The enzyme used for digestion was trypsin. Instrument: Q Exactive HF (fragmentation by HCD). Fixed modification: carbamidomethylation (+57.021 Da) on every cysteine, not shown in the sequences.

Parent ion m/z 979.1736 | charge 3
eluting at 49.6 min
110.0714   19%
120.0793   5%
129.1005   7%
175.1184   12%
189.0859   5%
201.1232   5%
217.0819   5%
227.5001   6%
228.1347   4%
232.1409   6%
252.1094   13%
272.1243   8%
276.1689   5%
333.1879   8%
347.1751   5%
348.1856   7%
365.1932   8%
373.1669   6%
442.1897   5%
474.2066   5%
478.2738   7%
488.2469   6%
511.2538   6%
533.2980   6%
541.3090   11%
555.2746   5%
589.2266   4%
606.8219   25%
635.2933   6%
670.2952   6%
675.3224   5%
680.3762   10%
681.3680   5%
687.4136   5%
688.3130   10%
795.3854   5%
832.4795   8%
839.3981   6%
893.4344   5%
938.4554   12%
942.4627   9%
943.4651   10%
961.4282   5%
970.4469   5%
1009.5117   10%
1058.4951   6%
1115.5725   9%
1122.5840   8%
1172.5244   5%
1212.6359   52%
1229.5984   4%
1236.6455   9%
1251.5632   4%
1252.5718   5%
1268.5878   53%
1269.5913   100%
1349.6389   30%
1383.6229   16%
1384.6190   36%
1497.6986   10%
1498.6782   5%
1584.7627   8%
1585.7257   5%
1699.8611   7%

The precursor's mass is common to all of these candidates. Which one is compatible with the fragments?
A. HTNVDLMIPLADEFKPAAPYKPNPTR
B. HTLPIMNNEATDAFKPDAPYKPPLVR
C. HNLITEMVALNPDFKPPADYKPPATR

C
Matched fragment ions of the b and y series: 3 for A, 1 for B and 15 for C.

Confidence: confident, 99%
Interpreted peaks: Imm-H = 110.0714, Imm-F = 120.0793, y1+ = 175.1184, b2+ = 252.1094, y2+ = 276.1689, b3+ = 365.1932, b4+ = 478.2738, PDFK internal = 488.2469, y5+ = 541.3090, y11++ = 606.8219, y7+ = 832.4795, b7+ = 839.3981, b9+ = 1009.5117, y10+ = 1115.5725, b10+ = 1122.5840, y11+ = 1212.6359, b11+ = 1236.6455, y15+ = 1699.8611